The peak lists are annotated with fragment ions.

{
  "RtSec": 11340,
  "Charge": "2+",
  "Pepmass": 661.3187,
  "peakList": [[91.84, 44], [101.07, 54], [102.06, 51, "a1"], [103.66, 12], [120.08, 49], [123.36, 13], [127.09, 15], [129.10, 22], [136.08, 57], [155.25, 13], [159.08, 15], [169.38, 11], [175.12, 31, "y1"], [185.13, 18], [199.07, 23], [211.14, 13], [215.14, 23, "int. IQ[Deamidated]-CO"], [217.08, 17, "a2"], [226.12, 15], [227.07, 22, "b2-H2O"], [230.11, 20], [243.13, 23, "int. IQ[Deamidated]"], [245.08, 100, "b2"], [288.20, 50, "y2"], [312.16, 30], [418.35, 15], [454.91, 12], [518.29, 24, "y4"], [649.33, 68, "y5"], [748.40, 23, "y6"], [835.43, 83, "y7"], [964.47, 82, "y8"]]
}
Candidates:
- EDIQ[Deamidated]SVMTEIR (0.99)
Calculated monoisotopic mass: 1320.6231 Da; Precursor error: -0.2 ppm; Intensity explained: 57%; Cleavages seen: 8 of 10; Protein match: Coatomer subunit beta (COPB1, P53618); Protein's organism: Homo sapiens; Order not shown by the fragments: E1-D2, T8-E9

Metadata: Origin (species): Homo sapiens. Recorded for this sample: material: eutopic endometrial stromal cells; clinical group: control (no endometriosis); method: SILAC spike-in standard, Q Exactive LC-MS/MS. The proteins had been digested by trypsin. Fragmentation mode: HCD.